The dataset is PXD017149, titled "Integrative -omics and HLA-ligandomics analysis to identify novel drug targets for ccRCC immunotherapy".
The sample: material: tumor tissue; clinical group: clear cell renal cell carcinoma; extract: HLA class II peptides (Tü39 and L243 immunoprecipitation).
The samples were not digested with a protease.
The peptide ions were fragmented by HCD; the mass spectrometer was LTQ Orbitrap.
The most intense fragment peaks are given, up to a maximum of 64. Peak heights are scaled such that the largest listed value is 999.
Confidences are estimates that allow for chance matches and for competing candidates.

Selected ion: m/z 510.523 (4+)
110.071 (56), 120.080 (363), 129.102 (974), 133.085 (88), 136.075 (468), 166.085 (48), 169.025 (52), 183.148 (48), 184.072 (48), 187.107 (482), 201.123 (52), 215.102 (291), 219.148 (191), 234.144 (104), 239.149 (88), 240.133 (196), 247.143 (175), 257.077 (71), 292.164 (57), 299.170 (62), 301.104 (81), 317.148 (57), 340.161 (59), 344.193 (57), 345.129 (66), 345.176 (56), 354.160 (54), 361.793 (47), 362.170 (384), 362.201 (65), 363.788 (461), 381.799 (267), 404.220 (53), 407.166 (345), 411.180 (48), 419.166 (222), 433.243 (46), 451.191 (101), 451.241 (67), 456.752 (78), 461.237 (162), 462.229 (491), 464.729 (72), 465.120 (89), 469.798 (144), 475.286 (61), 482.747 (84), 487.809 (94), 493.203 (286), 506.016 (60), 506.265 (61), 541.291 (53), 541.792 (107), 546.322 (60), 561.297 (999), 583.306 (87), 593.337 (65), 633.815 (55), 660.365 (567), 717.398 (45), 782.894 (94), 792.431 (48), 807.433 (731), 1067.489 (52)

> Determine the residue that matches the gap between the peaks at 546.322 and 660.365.
Between the peaks lies a gap of 114.043, matching asparagine (N), for which the residue mass is 114.043.

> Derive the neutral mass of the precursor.
In daltons, 2038.063, from (m/z − 1.00728) × 4.

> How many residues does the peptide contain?
Residue count: 17.

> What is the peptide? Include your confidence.
YKYDHNFVKAINAIQKS (99%)

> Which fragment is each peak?
imm H 110.071, imm F 120.080, imm Y 136.075, y2 234.144, b2 292.164, AIN internal 299.170, y3-H2O 344.193, y3-NH3 345.176, b5++ 354.160, y3 362.201, b6++ 411.180, y4 475.286, parent-H2O++++ 506.016, parent-NH3++++ 506.265, y5 546.322, y15+++ 583.306, b10++ 633.815, y6 660.365, b13++ 782.894, b8 1067.489

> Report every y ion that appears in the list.
y2, y3, y4, y5, y6 and y15.

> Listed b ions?
b2, b5, b6, b8, b10 and b13.